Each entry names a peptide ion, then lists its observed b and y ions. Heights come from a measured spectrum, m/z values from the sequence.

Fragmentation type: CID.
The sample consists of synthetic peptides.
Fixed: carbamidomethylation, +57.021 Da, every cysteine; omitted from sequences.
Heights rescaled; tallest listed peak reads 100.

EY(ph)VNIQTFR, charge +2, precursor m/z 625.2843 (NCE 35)
322.187/15.0 y2
373.080/5.0 b2
423.235/58.0 y3
472.148/5.0 b3
551.294/100.0 y4
560.763/3.0 y8++
586.191/7.0 b4
664.378/17.0 y5
699.275/11.0 b5
778.421/28.0 y6
827.333/4.0 b6
877.489/15.0 y7
928.381/2.0 b7
1075.450/2.0 b8

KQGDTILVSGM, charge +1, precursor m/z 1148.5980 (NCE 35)
393.180/1.0 y4
429.209/7.0 b4
506.264/1.0 y5
530.257/2.0 b5
643.341/20.0 b6
720.396/4.0 y7
756.425/30.0 b7
835.423/1.0 y8
855.493/100.0 b8
892.444/2.0 y9
942.525/36.0 b9
999.547/34.0 b10
1020.503/6.0 y10

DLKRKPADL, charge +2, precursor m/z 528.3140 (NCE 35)
247.129/2.0 y2
357.213/1.0 b3
405.253/34.0 b7++
414.259/39.0 y7++
415.219/9.0 y4
462.767/95.0 b8++
470.801/100.0 y8++
513.314/3.0 b4
543.314/3.0 y5
641.409/14.0 b5
699.415/7.0 y6
809.499/2.0 b7
827.510/5.0 y7

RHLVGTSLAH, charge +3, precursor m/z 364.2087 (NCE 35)
147.587/3.2 b2++
156.077/24.7 y1
204.129/23.7 b3++
214.119/3.2 y4++
227.114/6.5 y2
253.664/72.0 b4++
264.642/5.4 y5++
282.174/14.0 b5++
293.153/1.1 y6++
294.167/43.0 b2
332.698/8.6 b6++
340.198/6.5 y3
342.687/4.3 y7++
376.214/6.5 b7++
399.229/3.2 y8++
407.251/92.5 b3
427.230/21.5 y4
432.756/9.7 b8++
468.275/17.2 b9++
506.320/16.1 b4
528.278/10.8 y5
563.341/6.5 b5
585.299/100.0 y6
664.389/1.1 b6
684.367/6.5 y7
751.421/2.1 b7

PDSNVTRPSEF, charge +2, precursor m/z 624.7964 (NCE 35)
213.087/10.0 b2
295.129/4.0 y2
300.119/8.0 b3
368.685/3.0 y6++
382.161/2.0 y3
385.693/2.0 b7++
414.162/10.0 b4
434.220/1.0 b8++
477.736/8.0 b9++
479.214/86.0 y4
513.230/28.0 b5
518.757/2.0 y9++
542.257/79.0 b10++
576.270/4.0 y10++
614.278/8.0 b6
635.315/26.0 y5
736.362/100.0 y6
770.379/95.0 b7
835.431/18.0 y7
949.474/10.0 y8
954.464/3.0 b9
1036.506/31.0 y9
1083.506/4.0 b10
1151.533/8.0 y10

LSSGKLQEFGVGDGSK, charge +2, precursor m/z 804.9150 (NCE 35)
291.166/33.0 y3
345.177/3.0 b4
406.193/5.0 y4
463.215/40.0 y5
473.272/18.0 b5
562.283/12.0 y6
568.783/28.0 y11++
586.356/34.0 b6
602.322/3.0 b12++
619.305/54.0 y7
632.830/16.0 y12++
661.341/33.0 y13++
688.346/1.0 b14++
704.857/77.0 y14++
714.414/24.0 b7
731.862/7.0 b15++
748.373/32.0 y15++
766.373/71.0 y8
843.457/26.0 b8
895.416/59.0 y9
990.525/27.0 b9
1023.474/59.0 y10
1047.547/7.0 b10
1136.558/100.0 y11
1146.615/34.0 b11
1203.637/5.0 b12
1264.653/5.0 y12
1318.664/49.0 b13
1321.675/6.0 y13
1375.685/3.0 b14
1408.707/5.0 y14
1462.717/6.0 b15

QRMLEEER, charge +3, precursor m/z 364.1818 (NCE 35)
175.119/26.7 y1
208.607/20.0 b3++
217.106/6.7 y3++
265.149/20.0 b4++
304.162/33.3 y2
329.671/66.7 b5++
394.192/13.3 b6++
416.207/20.0 b3
433.204/100.0 y3
481.740/13.3 y7++
529.292/20.0 b4
562.247/46.7 y4

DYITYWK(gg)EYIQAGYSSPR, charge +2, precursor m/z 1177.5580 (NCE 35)
359.204/6.0 y3
392.182/2.0 b3
446.236/17.0 y4
493.229/4.0 b4
609.299/14.0 y5
656.293/5.0 b5
666.321/52.0 y6
737.358/69.0 y7
756.876/2.0 y12++
842.372/16.0 b6
844.901/1.0 b12++
849.915/14.0 y13++
865.416/100.0 y8
931.447/16.0 y14++
978.500/48.0 y9
981.971/37.0 y15++
998.460/2.0 b15++
1038.513/5.0 y16++
1084.510/19.0 b7
1090.502/2.0 b17++
1141.564/56.0 y10
1213.552/8.0 b8
1270.606/68.0 y11
1376.616/10.0 b9
1489.700/24.0 b10
1512.744/49.0 y12
1617.758/14.0 b11
1688.796/13.0 b12
1698.823/44.0 y13
1745.817/5.0 b13
1861.887/9.0 y14
1908.880/7.0 b14
1962.934/4.0 y15
1995.912/5.0 b15

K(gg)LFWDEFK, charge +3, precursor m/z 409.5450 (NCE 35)
147.113/5.0 y1
178.618/2.0 b2++
252.152/26.0 b3++
269.629/6.0 y4++
294.181/10.0 y2
345.192/54.0 b4++
356.229/100.0 b2
362.669/95.0 y5++
402.706/10.0 b5++
423.224/12.0 y3
436.203/77.0 y6++
467.227/6.0 b6++
492.745/21.0 y7++
503.298/50.0 b3
538.251/49.0 y4
540.761/5.0 b7++
689.377/4.0 b4
724.330/67.0 y5
804.404/1.0 b5
871.398/6.0 y6

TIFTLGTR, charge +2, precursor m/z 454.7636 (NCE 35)
175.119/5.0 y1
215.139/29.0 b2
276.167/2.0 y2
333.188/17.0 y3
347.698/7.0 y6++
362.207/5.0 b3
404.240/1.0 y7++
446.272/20.0 y4
463.255/2.0 b4
547.320/11.0 y5
576.339/6.0 b5
633.361/1.0 b6
694.388/100.0 y6

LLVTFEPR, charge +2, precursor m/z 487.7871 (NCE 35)
227.175/48.0 b2
272.172/11.0 y2
326.244/19.0 b3
374.703/16.0 y6++
401.214/12.0 y3
427.292/12.0 b4
431.245/2.0 y7++
548.283/27.0 y4
574.360/6.0 b5
649.330/64.0 y5
703.403/6.0 b6
748.399/100.0 y6
861.483/2.0 y7

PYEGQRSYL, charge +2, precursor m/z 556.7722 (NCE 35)
261.123/33.0 b2
295.165/6.0 y2
362.193/3.0 y6++
366.177/6.0 b6++
382.197/2.0 y3
390.166/26.0 b3
409.693/13.0 b7++
426.714/6.0 y7++
447.187/5.0 b4
491.225/64.0 b8++
508.246/4.0 y8++
538.298/28.0 y4
575.246/2.0 b5
666.357/7.0 y5
723.378/56.0 y6
731.347/7.0 b6
818.379/7.0 b7
852.421/100.0 y7
981.442/4.0 b8
1015.484/19.0 y8